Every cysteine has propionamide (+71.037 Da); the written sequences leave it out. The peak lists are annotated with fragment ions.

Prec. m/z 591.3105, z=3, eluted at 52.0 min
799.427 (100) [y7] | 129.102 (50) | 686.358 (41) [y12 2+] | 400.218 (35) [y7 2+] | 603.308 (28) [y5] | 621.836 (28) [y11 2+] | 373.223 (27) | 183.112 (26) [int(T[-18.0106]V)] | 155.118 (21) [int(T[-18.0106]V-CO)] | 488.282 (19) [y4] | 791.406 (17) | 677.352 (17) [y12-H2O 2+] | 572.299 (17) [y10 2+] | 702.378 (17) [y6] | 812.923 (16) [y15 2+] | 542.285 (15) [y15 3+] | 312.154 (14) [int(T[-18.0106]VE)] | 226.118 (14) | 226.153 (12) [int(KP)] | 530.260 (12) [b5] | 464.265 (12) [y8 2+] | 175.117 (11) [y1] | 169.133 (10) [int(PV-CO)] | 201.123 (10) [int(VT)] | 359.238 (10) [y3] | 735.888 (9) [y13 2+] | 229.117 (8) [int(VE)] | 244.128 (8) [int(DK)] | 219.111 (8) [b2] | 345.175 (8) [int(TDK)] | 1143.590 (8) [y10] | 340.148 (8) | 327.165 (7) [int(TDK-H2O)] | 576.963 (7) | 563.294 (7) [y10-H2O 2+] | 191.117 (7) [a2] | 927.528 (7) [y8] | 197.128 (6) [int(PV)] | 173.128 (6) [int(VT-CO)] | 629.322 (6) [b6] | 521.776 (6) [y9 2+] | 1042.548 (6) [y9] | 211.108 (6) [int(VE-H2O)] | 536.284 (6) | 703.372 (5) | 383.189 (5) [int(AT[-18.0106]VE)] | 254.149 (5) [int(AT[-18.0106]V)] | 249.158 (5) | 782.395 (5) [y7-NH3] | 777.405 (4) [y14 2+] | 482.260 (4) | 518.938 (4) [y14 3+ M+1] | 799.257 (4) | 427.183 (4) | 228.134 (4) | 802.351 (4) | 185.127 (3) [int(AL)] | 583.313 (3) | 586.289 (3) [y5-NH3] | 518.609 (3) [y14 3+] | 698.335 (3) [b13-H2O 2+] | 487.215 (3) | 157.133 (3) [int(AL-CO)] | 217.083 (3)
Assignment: FAT[-18.0106]VEVTDKPVDEALR [probable, 85%]
Monoisotopic mass: 1770.9152 Da; Error: -3.1 ppm; Explained intensity: 79%

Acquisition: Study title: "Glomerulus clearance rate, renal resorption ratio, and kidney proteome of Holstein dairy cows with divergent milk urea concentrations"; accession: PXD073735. The sample was obtained from Bos taurus. The sample: strain: German Holstein; material: kidney cortex and medulla; medium: total mixed ration, 15% crude protein. Peptides were generated by digestion with trypsin. The mass spectrometer was Q Exactive HF.